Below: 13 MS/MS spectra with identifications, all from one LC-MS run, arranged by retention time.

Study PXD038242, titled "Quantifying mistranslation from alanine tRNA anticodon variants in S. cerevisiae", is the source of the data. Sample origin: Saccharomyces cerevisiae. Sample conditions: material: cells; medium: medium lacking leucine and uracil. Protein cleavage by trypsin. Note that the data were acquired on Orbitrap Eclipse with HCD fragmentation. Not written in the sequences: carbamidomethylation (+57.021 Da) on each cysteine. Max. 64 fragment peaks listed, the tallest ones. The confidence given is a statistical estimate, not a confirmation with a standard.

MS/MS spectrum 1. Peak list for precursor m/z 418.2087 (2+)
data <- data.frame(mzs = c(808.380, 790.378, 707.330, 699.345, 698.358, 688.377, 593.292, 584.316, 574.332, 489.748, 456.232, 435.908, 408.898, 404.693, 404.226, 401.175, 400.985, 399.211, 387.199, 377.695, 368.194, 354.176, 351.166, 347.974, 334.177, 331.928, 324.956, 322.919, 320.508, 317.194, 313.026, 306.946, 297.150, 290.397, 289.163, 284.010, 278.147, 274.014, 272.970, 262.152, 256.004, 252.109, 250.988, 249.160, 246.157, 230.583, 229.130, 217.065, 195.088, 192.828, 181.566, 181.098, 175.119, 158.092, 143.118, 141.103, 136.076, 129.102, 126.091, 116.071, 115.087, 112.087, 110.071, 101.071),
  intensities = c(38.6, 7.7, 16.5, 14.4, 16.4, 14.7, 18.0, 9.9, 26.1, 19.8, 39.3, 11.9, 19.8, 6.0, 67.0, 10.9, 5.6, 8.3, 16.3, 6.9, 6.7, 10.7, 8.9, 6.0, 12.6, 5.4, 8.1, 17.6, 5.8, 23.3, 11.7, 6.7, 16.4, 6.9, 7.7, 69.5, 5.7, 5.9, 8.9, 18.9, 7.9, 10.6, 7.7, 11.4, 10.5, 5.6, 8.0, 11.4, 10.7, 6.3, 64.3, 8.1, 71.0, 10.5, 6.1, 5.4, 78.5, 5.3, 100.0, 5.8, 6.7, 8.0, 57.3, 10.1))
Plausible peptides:
* M[+15.9949]NK[+42.0106]SAAR, 0.99
Chemical formula: C32H58N12O12S | Precursor mass error: +1.3 ppm
Identified fragments:
175.119  y1+
246.157  y2+
317.194  y3+
404.226  y4+
574.332  y5+
688.377  y6+
158.092  y1-NH3+
229.130  y2-NH3+
387.199  y4-NH3+
368.194  b3-CH4SO+
112.087  imm(R-NH3)
126.091  imm(K(ac)-NH3)
143.118  imm(K(ac))

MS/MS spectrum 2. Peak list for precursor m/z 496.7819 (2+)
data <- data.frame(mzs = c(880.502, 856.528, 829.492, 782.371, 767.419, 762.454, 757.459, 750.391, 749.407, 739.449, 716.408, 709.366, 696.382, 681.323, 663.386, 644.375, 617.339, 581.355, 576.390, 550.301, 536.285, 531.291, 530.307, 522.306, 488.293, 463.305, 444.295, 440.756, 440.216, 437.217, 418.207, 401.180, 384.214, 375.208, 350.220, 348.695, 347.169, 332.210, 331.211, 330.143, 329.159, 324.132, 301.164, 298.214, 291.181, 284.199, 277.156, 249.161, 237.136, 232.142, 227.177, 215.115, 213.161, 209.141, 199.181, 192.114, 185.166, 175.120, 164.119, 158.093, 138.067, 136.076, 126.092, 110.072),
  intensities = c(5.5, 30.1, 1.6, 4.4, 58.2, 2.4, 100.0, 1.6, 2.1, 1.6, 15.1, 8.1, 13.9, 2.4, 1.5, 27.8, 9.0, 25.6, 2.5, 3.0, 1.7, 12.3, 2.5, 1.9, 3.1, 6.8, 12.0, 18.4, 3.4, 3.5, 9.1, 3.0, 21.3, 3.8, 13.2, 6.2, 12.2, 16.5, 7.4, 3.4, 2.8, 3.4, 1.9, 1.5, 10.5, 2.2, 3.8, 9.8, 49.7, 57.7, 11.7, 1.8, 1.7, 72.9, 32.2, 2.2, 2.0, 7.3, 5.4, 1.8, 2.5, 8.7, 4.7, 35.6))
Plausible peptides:
* YLVGNVTAR, 0.90
Chemical formula: C44H73N13O13 | Precursor mass error: +4.2 ppm
Identified fragments:
175.120  y1+
617.339  y6+
716.408  y7+
829.492  y8+
277.156  b2+
158.093  y1-NH3+
249.161  a2+
136.076  imm(Y)

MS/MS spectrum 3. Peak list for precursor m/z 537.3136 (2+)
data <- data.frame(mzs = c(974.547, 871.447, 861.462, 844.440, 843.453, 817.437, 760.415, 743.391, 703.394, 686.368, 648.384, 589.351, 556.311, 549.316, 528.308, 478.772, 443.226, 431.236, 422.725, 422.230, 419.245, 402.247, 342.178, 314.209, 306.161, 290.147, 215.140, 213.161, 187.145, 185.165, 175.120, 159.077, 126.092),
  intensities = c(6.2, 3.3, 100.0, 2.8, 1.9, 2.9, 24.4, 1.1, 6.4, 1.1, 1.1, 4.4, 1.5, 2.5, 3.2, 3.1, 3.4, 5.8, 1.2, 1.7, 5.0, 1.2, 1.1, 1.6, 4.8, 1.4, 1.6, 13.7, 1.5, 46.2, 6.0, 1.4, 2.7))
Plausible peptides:
* VITGNK[+42.0106]IMR, 0.99
Chemical formula: C46H84N14O13S | Precursor mass error: +5.9 ppm
Identified fragments:
175.120  y1+
306.161  y2+
419.245  y3+
589.351  y4+
703.394  y5+
760.415  y6+
861.462  y7+
431.236  y7++
974.547  y8+
213.161  b2+
314.209  b3+
686.368  y5-NH3+
743.391  y6-NH3+
843.453  y7-H2O+
844.440  y7-NH3+
422.230  y7-H2O++
422.725  y7-NH3++
478.772  y8-H2O++
185.165  a2+
528.308  precursor-H2O++
159.077  int(TG)
187.145  int(IT-CO)
215.140  int(IT)
342.178  int(GNK[+42.0106])
443.226  int(TGNK[+42.0106])
126.092  imm(K(ac)-NH3)

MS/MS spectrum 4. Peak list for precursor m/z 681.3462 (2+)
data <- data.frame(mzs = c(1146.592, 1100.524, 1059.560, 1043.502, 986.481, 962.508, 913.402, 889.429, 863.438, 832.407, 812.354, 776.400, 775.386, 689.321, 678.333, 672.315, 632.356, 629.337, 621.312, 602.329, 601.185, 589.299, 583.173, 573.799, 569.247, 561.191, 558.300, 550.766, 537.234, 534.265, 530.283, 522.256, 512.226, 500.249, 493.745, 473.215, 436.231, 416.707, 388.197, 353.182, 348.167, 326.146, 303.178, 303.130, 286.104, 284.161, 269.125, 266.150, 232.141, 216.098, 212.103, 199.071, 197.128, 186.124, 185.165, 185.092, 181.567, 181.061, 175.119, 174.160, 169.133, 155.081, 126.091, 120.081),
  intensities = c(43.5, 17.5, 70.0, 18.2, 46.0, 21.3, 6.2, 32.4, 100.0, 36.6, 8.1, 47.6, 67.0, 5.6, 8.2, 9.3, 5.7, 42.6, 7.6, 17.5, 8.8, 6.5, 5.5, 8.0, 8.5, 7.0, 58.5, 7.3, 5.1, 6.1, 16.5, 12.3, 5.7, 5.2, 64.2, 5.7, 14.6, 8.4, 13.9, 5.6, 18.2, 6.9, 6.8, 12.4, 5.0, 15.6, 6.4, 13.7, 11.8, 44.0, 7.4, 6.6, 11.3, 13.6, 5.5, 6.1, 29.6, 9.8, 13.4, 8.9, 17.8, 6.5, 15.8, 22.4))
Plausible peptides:
* SQSPVSFAPTQGR, 0.99
Chemical formula: C58H92N18O20 | Precursor mass error: +3.2 ppm
Identified fragments:
175.119  y1+
232.141  y2+
558.300  y5+
629.337  y6+
776.400  y7+
863.438  y8+
962.508  y9+
1059.560  y10+
530.283  y10++
1146.592  y11+
573.799  y11++
216.098  b2+
303.130  b3+
199.071  b2-NH3+
286.104  b3-NH3+
169.133  int(PV-CO)
185.092  int(SP)
197.128  int(PV)
266.150  int(SPV-H2O)
284.161  int(SPV)
120.081  imm(F)

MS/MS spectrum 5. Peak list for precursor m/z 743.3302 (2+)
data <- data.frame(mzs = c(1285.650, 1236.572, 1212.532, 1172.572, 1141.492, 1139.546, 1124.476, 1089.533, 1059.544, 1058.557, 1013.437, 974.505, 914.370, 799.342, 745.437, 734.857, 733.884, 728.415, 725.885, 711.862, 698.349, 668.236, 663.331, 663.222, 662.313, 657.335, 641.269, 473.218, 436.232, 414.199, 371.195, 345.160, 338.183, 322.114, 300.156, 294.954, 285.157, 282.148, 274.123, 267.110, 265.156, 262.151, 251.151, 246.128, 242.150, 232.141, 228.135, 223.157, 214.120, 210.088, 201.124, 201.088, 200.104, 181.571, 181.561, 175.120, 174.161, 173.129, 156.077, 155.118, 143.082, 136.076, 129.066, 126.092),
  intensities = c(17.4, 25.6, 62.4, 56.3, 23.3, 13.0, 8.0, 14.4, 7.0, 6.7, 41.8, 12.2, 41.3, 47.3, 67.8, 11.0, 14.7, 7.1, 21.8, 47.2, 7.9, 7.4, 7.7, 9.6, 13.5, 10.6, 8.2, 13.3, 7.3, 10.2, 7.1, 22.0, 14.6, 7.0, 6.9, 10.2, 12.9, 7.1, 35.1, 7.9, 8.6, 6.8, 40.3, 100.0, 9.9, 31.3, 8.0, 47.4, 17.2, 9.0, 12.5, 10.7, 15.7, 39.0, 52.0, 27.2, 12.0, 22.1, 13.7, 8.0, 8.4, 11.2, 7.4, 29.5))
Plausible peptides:
* CIAQVDGTYMDGR, 0.99
Chemical formula: C60H96N18O22S2 | Precursor mass error: +4.7 ppm
Identified fragments:
175.120  y1+
232.141  y2+
641.269  y5+
799.342  y7+
914.370  y8+
1013.437  y9+
1141.492  y10+
1212.532  y11+
274.123  b2+
345.160  b3+
473.218  b4+
1124.476  y10-NH3+
246.128  a2+
414.199  int(AQVD)
136.076  imm(Y)

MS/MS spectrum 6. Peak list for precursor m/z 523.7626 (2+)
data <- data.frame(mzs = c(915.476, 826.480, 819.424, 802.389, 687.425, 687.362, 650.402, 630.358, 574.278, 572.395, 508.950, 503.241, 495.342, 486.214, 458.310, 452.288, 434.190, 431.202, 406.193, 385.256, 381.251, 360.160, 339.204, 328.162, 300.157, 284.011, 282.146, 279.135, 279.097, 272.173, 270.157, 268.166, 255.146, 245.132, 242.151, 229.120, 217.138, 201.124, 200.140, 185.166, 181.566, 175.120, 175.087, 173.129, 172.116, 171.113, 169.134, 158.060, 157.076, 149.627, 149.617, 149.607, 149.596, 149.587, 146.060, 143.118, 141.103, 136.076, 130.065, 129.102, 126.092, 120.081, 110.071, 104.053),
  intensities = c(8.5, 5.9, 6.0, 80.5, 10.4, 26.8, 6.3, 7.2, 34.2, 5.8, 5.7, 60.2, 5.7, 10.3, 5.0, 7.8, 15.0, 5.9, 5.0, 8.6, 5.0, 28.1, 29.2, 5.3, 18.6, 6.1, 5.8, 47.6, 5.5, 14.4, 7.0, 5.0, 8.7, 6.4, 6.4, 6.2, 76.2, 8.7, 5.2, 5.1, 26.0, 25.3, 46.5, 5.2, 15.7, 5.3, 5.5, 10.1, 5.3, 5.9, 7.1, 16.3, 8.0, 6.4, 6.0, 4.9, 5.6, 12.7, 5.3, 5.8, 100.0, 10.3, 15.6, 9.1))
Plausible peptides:
* MIDLAPACR, 0.99
Chemical formula: C43H75N13O13S2 | Precursor mass error: +5.5 ppm
Identified fragments:
175.120  y1+
503.241  y4+
574.278  y5+
687.362  y6+
802.389  y7+
915.476  y8+
245.132  b2+
360.160  b3+
486.214  y4-NH3+
217.138  a2+
300.157  int(DLA)
104.053  imm(M)

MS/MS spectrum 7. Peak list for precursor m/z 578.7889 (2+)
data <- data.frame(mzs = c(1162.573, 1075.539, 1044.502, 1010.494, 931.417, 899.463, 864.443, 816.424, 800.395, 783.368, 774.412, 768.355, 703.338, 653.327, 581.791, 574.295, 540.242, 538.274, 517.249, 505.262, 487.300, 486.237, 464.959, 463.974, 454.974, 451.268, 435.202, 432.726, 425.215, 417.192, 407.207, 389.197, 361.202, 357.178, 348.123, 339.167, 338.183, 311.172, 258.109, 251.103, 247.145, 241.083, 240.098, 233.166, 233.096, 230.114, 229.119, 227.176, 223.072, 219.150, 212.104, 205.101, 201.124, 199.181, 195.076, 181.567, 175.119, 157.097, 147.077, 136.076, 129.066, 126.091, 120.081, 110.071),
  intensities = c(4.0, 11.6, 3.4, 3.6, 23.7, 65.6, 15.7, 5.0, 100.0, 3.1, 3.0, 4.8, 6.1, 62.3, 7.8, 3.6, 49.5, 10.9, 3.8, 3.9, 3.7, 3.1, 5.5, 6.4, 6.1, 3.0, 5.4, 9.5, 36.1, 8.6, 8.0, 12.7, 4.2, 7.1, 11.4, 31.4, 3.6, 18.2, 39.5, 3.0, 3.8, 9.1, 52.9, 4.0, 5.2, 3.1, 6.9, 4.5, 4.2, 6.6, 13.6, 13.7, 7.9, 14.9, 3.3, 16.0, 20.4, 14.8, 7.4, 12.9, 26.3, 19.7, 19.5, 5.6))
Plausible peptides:
* EQVFLDSYR, 0.99
Chemical formula: C52H77N13O17 | Precursor mass error: +6.2 ppm
Identified fragments:
175.119  y1+
338.183  y2+
425.215  y3+
540.242  y4+
653.327  y5+
800.395  y6+
899.463  y7+
258.109  b2+
357.178  b3+
407.207  y3-H2O+
783.368  y6-NH3+
1010.494  y8-NH3+
505.262  y8-H2O++
240.098  b2-H2O+
241.083  b2-NH3+
339.167  b3-H2O+
486.237  b4-H2O+
230.114  a2+
201.124  int(LD-CO)
219.150  int(VF-CO)
229.119  int(LD)
247.145  int(VF)
251.103  int(SY)
120.081  imm(F)
136.076  imm(Y)
Probably mixed in: TMDILSPNPIHNNNR, 3+, precursor 579.29. Ions: b2+ 233.096, b3+ 348.123, y4+ 517.249, b5+ 574.295, y7+ 864.443, y9+ 1075.539, y10+ 1162.573

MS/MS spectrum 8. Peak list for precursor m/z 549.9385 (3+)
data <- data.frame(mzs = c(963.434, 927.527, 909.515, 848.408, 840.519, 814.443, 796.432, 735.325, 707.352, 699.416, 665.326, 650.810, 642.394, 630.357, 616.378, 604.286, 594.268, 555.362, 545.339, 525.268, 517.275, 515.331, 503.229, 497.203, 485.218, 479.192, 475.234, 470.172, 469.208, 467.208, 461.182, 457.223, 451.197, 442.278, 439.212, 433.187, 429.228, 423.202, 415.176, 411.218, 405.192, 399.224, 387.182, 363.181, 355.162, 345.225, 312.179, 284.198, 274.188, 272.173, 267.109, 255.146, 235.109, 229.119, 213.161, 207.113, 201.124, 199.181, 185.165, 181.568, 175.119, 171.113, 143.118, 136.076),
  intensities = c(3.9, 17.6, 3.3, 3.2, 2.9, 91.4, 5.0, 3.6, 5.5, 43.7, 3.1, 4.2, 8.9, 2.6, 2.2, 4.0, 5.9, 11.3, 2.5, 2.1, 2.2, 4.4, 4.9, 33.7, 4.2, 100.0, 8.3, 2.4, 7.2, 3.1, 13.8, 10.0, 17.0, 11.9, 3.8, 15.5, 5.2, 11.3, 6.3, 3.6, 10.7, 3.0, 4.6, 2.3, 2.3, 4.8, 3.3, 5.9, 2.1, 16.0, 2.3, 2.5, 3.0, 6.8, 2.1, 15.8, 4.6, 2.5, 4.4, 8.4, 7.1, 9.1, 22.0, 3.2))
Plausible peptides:
* SFLLSHDIMYEHR, 0.90
Chemical formula: C74H110N20O21S | Precursor mass error: +3.7 ppm
Identified fragments:
175.119  y1+
312.179  y2+
604.286  y4+
735.325  y5+
848.408  y6+
963.434  y7+
594.268  y9++
650.810  y10++
707.352  y11++
235.109  b2+
207.113  a2+
136.076  imm(Y)

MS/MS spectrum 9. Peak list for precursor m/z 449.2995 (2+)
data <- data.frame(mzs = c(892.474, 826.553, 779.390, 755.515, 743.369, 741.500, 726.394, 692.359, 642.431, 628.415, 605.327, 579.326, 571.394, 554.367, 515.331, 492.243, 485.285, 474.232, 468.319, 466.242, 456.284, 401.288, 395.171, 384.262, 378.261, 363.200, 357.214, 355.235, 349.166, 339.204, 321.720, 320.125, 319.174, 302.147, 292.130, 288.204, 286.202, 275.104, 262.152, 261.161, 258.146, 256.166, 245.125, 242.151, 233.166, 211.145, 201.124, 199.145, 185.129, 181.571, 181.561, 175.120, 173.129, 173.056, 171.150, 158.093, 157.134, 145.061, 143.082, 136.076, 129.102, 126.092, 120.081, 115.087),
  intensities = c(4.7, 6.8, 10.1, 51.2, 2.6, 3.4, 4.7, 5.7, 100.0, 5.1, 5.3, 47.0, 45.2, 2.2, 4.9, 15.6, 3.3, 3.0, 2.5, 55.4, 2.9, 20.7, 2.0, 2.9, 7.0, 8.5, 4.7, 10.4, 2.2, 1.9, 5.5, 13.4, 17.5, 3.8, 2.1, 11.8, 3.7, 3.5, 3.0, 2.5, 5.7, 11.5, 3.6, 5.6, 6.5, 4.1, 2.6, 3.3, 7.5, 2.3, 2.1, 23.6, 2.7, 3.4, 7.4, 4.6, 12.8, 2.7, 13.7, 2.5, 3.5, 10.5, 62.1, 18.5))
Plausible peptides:
* AALAK[+42.0106]LLR, 0.99
Chemical formula: C41H76N12O10 | Precursor mass error: +4.1 ppm
Identified fragments:
175.120  y1+
288.204  y2+
401.288  y3+
571.394  y4+
286.202  y4++
642.431  y5+
321.720  y5++
755.515  y6+
378.261  y6++
826.553  y7+
143.082  b2+
256.166  b3+
158.093  y1-NH3+
384.262  y3-NH3+
554.367  y4-NH3+
115.087  a2+
157.134  int(AL-CO)
185.129  int(AL)
242.151  int(AK[+42.0106])
355.235  int(LAK[+42.0106])
468.319  int(LAK[+42.0106]L)
126.092  imm(K(ac)-NH3)

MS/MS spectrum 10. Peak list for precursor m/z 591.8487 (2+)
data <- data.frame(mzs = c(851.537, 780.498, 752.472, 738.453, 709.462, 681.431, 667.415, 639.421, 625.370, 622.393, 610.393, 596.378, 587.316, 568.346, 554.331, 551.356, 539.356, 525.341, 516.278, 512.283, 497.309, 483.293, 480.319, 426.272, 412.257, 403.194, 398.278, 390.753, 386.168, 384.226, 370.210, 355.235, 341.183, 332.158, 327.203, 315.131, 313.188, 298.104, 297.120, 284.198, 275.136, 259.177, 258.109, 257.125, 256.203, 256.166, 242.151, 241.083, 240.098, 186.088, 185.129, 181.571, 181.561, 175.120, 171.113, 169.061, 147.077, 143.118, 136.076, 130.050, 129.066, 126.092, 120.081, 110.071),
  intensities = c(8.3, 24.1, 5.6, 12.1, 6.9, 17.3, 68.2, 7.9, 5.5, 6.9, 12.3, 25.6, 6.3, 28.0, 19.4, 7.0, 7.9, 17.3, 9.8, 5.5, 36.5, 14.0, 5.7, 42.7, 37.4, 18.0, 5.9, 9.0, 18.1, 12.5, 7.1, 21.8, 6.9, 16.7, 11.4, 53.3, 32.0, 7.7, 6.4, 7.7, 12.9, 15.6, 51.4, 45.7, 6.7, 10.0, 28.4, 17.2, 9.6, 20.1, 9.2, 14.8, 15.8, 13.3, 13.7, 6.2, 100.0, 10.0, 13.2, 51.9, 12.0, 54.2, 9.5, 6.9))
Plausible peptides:
* VAAK[+42.0106]IAALAGQQ, 0.99
Chemical formula: C52H91N15O16 | Precursor mass error: +5.1 ppm
Identified fragments:
147.077  y1+
275.136  y2+
332.158  y3+
403.194  y4+
516.278  y5+
587.316  y6+
171.113  b2+
242.151  b3+
412.257  b4+
525.341  b5+
596.378  b6+
667.415  b7+
780.498  b8+
390.753  b8++
851.537  b9+
426.272  b9++
129.066  y1-H2O+
130.050  y1-NH3+
257.125  y2-H2O+
258.109  y2-NH3+
315.131  y3-NH3+
386.168  y4-NH3+
143.118  a2+
639.421  a7+
185.129  int(IA)
186.088  int(GQ)
256.166  int(IAA)
256.203  int(K[+42.0106]I-CO)
284.198  int(K[+42.0106]I)
313.188  int(AAK[+42.0106])
327.203  int(AALA)
355.235  int(AK[+42.0106]I)
370.210  int(LAGQ)
126.092  imm(K(ac)-NH3)

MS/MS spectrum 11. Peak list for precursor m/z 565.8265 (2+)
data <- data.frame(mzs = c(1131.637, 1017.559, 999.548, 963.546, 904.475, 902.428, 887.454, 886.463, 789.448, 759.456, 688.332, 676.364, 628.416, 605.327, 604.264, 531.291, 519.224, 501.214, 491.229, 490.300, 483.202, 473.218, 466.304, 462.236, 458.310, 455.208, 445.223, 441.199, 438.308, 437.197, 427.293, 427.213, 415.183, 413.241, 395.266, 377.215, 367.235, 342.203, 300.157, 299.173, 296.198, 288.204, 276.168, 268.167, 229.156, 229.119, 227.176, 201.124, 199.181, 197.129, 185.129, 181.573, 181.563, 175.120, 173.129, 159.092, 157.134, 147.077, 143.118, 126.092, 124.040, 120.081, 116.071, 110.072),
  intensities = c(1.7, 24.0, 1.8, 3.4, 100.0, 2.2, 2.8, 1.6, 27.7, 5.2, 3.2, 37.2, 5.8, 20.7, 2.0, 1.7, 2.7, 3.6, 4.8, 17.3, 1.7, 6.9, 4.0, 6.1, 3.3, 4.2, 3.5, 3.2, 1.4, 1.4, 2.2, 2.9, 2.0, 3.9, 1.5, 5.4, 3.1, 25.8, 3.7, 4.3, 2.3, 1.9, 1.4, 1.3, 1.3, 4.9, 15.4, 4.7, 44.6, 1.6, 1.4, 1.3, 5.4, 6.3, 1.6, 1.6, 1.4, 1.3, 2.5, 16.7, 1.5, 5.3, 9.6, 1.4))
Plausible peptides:
* ILDLADITTR, 0.99
Chemical formula: C49H87N13O17 | Precursor mass error: +3.7 ppm
Identified fragments:
175.120  y1+
276.168  y2+
377.215  y3+
490.300  y4+
605.327  y5+
676.364  y6+
789.448  y7+
904.475  y8+
1017.559  y9+
227.176  b2+
342.203  b3+
886.463  y8-H2O+
887.454  y8-NH3+
999.548  y9-H2O+
199.181  a2+
157.134  int(LA-CO)
185.129  int(LA)
201.124  int(LD-CO)
229.119  int(LD)
300.157  int(DLA)
413.241  int(LDLA)
415.183  int(DLAD)

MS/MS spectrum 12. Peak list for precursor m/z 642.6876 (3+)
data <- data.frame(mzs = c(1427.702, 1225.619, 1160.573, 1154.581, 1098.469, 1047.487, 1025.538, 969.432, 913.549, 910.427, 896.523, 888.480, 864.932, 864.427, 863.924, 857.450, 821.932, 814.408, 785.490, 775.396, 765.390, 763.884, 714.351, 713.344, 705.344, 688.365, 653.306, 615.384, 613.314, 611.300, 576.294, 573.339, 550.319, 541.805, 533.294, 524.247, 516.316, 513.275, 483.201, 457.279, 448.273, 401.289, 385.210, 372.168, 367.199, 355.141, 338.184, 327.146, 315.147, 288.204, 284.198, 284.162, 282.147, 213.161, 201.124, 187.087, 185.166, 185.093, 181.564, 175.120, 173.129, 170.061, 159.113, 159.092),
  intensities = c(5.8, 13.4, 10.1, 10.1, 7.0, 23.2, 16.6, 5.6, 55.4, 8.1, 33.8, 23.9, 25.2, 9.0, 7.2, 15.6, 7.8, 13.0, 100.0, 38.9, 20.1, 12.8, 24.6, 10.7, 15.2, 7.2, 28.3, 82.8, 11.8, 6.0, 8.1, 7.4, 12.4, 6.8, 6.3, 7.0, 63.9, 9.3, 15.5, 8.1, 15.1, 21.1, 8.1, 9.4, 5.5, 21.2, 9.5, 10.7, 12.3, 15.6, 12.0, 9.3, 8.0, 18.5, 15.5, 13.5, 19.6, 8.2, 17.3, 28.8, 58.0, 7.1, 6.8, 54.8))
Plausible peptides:
* VLAIGQALIHENYTVER, 0.90
Chemical formula: C86H140N24O26 | Precursor mass error: +2.0 ppm
Identified fragments:
175.120  y1+
910.427  y7+
1047.487  y8+
524.247  y8++
1160.573  y9+
765.390  y13++
821.932  y14++
857.450  y15++
213.161  b2+
284.198  b3+
573.339  b11++
185.166  a2+

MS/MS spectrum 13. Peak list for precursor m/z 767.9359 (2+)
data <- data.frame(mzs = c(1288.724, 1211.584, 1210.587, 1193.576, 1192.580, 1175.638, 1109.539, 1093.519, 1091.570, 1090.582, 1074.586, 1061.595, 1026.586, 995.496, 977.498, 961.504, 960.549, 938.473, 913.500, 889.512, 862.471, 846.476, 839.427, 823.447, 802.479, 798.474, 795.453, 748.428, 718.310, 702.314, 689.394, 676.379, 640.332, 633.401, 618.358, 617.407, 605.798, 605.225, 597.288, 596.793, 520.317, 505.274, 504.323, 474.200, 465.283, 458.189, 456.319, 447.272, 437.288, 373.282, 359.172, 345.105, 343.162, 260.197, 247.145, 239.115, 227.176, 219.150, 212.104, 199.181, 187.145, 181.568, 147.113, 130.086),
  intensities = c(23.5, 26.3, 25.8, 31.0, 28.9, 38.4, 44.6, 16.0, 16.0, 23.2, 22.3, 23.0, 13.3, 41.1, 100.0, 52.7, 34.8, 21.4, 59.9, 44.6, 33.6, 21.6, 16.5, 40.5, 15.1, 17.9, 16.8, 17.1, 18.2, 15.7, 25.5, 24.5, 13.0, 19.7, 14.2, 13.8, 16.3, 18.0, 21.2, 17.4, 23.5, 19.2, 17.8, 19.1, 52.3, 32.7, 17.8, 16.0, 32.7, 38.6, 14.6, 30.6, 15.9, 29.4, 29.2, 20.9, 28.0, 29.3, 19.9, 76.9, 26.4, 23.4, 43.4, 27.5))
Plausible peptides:
* FVLNTASLAIATTGR, 0.99
Chemical formula: C68H115N19O21 | Precursor mass error: +3.7 ppm
Identified fragments:
505.274  y5+
618.358  y6+
689.394  y7+
802.479  y8+
889.512  y9+
960.549  y10+
1061.595  y11+
1175.638  y12+
1288.724  y13+
247.145  b2+
846.476  b8+
219.150  a2+